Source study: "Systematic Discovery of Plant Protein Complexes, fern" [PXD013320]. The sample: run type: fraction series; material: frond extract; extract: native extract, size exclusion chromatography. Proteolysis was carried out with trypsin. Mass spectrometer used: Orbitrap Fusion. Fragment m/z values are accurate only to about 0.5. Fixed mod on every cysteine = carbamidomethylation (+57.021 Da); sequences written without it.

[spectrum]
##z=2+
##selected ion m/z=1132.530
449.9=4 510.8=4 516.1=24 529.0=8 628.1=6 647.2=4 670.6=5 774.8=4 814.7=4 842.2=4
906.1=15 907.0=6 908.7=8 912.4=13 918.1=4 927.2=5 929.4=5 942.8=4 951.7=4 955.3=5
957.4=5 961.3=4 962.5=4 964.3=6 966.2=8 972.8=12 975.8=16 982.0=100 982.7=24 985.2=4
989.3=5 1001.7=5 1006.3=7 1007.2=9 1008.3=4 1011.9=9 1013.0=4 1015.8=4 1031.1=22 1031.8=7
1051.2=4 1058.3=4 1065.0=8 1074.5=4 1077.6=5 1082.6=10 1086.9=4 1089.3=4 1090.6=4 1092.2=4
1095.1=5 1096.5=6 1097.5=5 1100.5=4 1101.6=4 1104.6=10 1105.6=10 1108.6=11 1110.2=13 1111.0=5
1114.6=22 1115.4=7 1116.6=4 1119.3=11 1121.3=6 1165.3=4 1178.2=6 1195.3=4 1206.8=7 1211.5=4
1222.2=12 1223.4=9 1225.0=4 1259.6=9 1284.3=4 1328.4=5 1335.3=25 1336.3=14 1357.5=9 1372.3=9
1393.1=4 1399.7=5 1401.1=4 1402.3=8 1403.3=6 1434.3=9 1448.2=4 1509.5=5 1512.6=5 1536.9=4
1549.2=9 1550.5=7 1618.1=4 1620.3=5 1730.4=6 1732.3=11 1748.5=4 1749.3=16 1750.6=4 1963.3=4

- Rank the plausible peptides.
  TTVPMNADVLTDSGTNMPSQGK
Estimated probability: 99%

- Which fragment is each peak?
  y5: 516.1
y6: 647.2
b9-NH3: 912.4
b9: 929.4
y19-H2O(2+): 972.8
y19(2+): 982.0
y10: 1006.3
y20(2+): 1031.1
y11: 1121.3
y12: 1222.2
y12 13C: 1223.4
b13-NH3: 1328.4
y13: 1335.3
y13 13C: 1336.3
b14: 1402.3
b14 13C: 1403.3
y14: 1434.3
y15: 1549.2
b17-H2O: 1730.4
b17: 1748.5

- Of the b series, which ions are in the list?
  b9, b14 and b17.

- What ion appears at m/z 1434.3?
  m/z 1434.3 is identified as y14, representing the last 14 residues (VLTDSGTNMPSQGK), charge 1+.